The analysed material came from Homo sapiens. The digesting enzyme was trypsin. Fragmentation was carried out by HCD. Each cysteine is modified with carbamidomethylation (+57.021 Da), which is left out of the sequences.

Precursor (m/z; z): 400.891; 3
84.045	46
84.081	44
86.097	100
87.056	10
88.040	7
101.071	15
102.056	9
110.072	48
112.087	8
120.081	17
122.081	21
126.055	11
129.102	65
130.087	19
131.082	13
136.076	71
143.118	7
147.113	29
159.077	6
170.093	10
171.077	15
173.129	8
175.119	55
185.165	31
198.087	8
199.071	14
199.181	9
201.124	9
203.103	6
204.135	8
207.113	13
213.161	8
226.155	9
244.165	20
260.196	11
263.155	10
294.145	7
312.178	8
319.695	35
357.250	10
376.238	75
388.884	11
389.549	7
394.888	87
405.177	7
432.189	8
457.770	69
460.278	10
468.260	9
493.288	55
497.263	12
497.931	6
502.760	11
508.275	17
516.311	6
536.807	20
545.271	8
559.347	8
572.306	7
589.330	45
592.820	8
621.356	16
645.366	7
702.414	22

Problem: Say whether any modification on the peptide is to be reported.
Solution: No modifications to list.

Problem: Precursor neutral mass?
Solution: Result 1199.651 Da; calc: (m/z − 1.00728) × 3.

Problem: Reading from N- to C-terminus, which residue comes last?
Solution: That is arginine (R).

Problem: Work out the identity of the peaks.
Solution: 175.119 [y1]; 312.178 [y2]; 263.155 [y4^2]; 319.695 [y5^2]; 376.238 [y6^2]; 457.770 [y7^2]; 493.288 [y8^2]; 536.807 [y9^2]; 508.275 [y4-NH3]; 621.356 [y5-NH3]; 198.087 [b2-H2O]; 199.071 [b2-NH3]; 432.189 [b4-H2O]; 545.271 [b5-H2O]; 101.071 [a1]; 394.888 [precursor-H2O^3]; 131.082 [internal SA-CO]; 159.077 [internal SA]; 84.045 [imm(Q-NH3)]; 86.097 [imm(L/I)]; 110.072 [imm(H)]; 112.087 [imm(R-NH3)]; 136.076 [imm(Y)]

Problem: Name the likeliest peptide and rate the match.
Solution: QSAYLLGRHR
Chance of being right: 99%

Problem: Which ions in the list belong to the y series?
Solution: y1, y2, y4, y5, y6, y7, y8 and y9.